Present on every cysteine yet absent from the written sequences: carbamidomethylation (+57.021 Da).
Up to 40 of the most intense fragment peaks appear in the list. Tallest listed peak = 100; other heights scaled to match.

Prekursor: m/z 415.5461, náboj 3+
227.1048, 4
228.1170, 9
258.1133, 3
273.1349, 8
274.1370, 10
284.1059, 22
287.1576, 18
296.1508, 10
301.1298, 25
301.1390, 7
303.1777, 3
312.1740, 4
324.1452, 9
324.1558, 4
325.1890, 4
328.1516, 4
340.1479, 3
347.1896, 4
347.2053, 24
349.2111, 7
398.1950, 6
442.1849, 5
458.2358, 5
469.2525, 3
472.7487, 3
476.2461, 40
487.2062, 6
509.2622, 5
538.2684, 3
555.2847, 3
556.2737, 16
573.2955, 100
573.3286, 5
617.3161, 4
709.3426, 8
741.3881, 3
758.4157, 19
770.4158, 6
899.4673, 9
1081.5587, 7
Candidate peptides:
1. FH(ox)WGKPETAR	0.70
Precursor neutral mass: 1243.616 Da
Matched peaks:
y3: 347.2053
y4: 476.2461
y5: 573.2955
y5++: 287.1576
y7: 758.4157
y8++: 472.7487
b2: 301.1298
b3: 487.2062
y4-H2O: 458.2358
y5-H2O: 555.2847
y5-NH3: 556.2737
y7-NH3: 741.3881
b5-NH3++: 328.1516
a2: 273.1349
int PE: 227.1048
int WGKP: 469.2525

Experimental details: Sample conditions: extract: PBS wash with protease inhibitors. Protease for the digest: trypsin. The instrument in this experiment was timsTOF Pro.